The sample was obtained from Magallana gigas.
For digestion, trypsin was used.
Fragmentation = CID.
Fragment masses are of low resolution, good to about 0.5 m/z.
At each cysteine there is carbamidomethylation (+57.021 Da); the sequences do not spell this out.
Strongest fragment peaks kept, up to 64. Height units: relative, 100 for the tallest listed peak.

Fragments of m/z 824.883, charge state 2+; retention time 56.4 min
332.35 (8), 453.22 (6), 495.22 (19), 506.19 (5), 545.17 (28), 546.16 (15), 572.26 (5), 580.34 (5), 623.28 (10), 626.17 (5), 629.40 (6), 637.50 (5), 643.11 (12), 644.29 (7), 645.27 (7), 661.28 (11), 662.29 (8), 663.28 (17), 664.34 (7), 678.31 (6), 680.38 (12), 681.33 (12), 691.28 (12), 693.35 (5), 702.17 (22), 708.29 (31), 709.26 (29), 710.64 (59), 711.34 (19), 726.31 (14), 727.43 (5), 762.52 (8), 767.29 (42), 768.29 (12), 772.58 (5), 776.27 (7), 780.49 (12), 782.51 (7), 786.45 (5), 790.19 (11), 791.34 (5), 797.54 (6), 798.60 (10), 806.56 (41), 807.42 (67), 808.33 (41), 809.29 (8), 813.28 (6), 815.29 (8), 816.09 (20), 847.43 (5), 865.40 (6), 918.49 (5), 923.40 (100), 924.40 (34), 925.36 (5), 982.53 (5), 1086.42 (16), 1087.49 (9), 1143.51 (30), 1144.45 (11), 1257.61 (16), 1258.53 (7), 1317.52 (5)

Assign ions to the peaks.
332.35 y3, 495.22 y4, 623.28 y5, 767.29 y7, 923.40 y9, 1086.42 y10, 1143.51 y11, 572.26 y11++, 1257.61 y12, 629.40 y12++, 710.64 y13++, 506.19 b4, 726.31 b6, 1317.52 b12, 693.35 y6-NH3, 453.22 y9-H2O++, 545.17 b5-H2O, 708.29 b6-H2O, 865.40 b8-NH3, 807.42 b7-H2O or y8-NH3, 816.09 precursor-H2O++, 727.43 b6 M+1, 768.29 y7 M+1, 924.40 y9 M+1, 1087.49 y10 M+1, 1144.45 y11 M+1, 1258.53 y12 M+1

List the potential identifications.
EVYNGYVGGSQYNAK
Confidence: confident

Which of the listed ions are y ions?
y3, y4, y5, y7, y9, y10, y11, y12 and y13.

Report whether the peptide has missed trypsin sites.
It has none.